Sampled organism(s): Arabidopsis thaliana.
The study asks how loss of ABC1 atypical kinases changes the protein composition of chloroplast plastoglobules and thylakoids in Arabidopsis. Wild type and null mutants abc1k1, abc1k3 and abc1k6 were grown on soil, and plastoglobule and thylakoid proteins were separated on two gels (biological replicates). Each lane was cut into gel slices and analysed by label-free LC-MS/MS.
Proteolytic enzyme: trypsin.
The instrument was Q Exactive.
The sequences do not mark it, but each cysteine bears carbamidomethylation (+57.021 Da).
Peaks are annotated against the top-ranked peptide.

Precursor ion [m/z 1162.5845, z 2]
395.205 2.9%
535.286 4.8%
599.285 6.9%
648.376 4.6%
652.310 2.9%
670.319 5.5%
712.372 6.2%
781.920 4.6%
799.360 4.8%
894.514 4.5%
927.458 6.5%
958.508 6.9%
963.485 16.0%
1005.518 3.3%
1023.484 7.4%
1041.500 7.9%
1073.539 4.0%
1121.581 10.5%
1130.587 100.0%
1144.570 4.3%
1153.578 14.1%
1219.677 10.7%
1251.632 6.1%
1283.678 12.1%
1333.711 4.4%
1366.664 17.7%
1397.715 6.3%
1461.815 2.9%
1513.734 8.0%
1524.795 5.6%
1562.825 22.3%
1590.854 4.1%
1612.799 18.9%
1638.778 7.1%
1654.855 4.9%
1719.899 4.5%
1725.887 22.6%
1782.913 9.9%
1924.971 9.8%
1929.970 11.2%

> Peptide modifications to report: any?
Yes. On the peptide: oxidation on M20.

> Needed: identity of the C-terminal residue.
K, lysine.

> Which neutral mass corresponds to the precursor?
Taking the proton mass 1.00728 off the m/z and then multiplying by 2 gives 2323.154 Da.

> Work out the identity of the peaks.
599.285 y5, 712.372 y6, 958.508 y8, 1073.539 y9, 1283.678 y11, 1397.715 y12, 1654.855 y14, 670.319 b8, 799.360 b9, 927.458 b10, 1041.500 b11, 1251.632 b13, 1366.664 b14, 1513.734 b15, 1612.799 b16, 1725.887 b17, 1782.913 b18, 1929.970 b19, 535.286 y5-CH4SO, 648.376 y6-CH4SO, 894.514 y8-CH4SO, 1219.677 y11-CH4SO, 1333.711 y12-CH4SO, 1461.815 y13-CH4SO, 1590.854 y14-CH4SO, 1719.899 y15-CH4SO, 652.310 b8-H2O, 1023.484 b11-H2O, 1130.587 prec-CH4SO++, 1153.578 prec-H2O++

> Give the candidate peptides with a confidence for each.
GGSGGPKEEKNPIDFVLGFM(+15.99)TK (99%)

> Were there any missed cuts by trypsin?
The missed-cleavage count is 2, with no cut after K7 and K10.